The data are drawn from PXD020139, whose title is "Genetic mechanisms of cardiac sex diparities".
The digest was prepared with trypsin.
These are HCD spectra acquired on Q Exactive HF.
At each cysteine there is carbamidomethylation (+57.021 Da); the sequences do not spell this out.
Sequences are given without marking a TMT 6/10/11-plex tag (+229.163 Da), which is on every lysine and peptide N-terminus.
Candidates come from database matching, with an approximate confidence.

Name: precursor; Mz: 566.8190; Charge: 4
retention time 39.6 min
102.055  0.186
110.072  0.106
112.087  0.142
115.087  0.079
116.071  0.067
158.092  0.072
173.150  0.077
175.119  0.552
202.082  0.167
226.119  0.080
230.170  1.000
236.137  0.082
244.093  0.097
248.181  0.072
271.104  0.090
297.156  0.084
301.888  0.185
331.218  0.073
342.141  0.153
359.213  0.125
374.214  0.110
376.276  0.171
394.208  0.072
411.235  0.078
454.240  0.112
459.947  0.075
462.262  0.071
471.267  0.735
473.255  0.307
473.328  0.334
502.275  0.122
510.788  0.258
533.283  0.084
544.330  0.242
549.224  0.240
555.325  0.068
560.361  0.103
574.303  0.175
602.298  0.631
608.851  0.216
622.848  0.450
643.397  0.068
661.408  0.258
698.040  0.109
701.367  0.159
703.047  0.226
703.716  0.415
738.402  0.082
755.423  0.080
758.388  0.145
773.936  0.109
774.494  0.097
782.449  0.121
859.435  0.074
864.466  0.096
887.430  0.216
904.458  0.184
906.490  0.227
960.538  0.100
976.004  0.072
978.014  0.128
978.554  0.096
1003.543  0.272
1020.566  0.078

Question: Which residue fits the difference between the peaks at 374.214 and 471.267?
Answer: Between the peaks lies a gap of 97.053, matching proline (P), for which the residue mass is 97.053.

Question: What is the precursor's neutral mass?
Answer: The neutral mass is 2263.247 Da, from (m/z − 1.00728) × 4.

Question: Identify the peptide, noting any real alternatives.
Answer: ENEVGEKPPAQRPGAAR, probability 99%

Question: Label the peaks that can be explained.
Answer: 175.12 = y1 +R, 374.21 = y4 +GAA, 471.27 = y5 +P, 236.14 = y5²⁺, 755.42 = y7 +QR, 462.26 = y9²⁺ +PA, 1020.57 = y10 +P, 510.79 = y10²⁺, 459.95 = y11³⁺ +K, 782.45 = y13²⁺ +GE, 359.21 = b1 +E, 473.26 = b2 +N, 602.30 = b3 +E, 701.37 = b4 +V, 758.39 = b5 +G, 887.43 = b6 +E, 622.85 = b7²⁺ +K, 158.09 = y1-NH3, 454.24 = y5-NH3, 738.40 = y7-NH3, 906.49 = y9-NH3, 1003.54 = y10-NH3, 502.28 = y10-NH3²⁺, 773.94 = y13-NH3²⁺, 331.22 = a1, 574.30 = a3, 859.44 = a6, 226.12 = int. PGA, 244.09 = int. NE, 297.16 = int. PAQ, 394.21 = int. PPAQ, 544.33 = int. GEK, 643.40 = int. VGEK, 102.06 = Imm-E, 112.09 = Imm-R-NH3, 230.17 = tag ion

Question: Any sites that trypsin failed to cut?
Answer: Zero missed sites.